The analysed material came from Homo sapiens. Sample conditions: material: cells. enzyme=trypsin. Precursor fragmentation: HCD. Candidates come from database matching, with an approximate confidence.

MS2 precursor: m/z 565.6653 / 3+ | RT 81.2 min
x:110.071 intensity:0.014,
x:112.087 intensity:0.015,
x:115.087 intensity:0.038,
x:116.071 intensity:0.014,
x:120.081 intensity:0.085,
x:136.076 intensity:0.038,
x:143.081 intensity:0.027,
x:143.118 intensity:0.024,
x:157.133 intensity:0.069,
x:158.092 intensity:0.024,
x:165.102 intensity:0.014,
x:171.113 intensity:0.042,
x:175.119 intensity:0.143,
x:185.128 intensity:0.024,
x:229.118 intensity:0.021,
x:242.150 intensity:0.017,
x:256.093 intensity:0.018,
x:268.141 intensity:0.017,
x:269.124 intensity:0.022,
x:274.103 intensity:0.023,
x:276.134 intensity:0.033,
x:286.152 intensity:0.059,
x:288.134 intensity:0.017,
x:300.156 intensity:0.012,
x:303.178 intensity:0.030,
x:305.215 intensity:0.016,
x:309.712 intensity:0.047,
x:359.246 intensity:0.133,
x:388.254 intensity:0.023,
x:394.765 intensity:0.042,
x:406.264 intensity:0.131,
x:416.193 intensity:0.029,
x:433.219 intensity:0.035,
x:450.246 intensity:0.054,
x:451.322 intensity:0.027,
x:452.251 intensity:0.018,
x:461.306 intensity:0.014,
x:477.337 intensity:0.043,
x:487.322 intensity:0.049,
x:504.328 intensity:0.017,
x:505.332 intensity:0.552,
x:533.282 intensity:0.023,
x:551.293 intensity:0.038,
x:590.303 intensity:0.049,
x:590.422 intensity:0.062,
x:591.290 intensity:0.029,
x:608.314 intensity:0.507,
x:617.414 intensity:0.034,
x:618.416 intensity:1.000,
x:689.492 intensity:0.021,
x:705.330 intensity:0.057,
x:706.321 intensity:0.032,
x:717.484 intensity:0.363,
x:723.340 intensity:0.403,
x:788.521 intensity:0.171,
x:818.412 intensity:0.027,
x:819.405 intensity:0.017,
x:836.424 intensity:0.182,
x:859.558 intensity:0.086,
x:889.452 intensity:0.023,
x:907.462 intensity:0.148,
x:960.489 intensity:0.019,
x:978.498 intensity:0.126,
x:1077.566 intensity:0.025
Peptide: (+304.21)-TVIVAALDGTFQR, confident
Modifications: a TMTpro tag on the N-terminus; Chemical formula: C70[13C]7H128N18[15N]2O22; Mass error: +3.1 ppm; Explained intensity: 91%; Bond coverage: 12 of 12; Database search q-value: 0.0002; Source protein: Thymidine kinase, cytosolic (TK1, P04183); Position in protein: 118-130; Protein's organism: Homo sapiens; Precursor neutral mass: 1693.974 Da; Order not fixed by the main ion series: none
Marked peaks:
618.416	b3
505.332	b2
608.314	y5
723.340	y6
717.484	b4
836.424	y7
788.521	b5
907.462	y8
175.119	y1
406.264	b1
978.498	y9
859.558	b6
120.081	imm. F
157.133	int. AL-CO
590.422	a3
286.152	y2-NH3
705.330	y6-H2O
450.246	y3
487.322	b2-H2O
590.303	y5-H2O
477.337	a2
171.113	int. VA
551.293	y4
115.087	int. AA-CO
433.219	y3-NH3
276.134	int. FQ
706.321	y6-NH3
303.178	y2
591.290	y5-NH3
143.081	int. AA
818.412	y7-H2O
1077.566	y10
185.128	int. AL
158.092	y1-NH3
143.118	int. VA-CO
889.452	y8-H2O
274.103	int. DGT
533.282	y4-H2O
689.492	a4
229.118	int. LD
960.489	y9-H2O
256.093	int. DGT-H2O
819.405	y7-NH3
242.150	int. VAA
305.215	cleaved tag
112.087	imm. R-NH3
300.156	int. ALD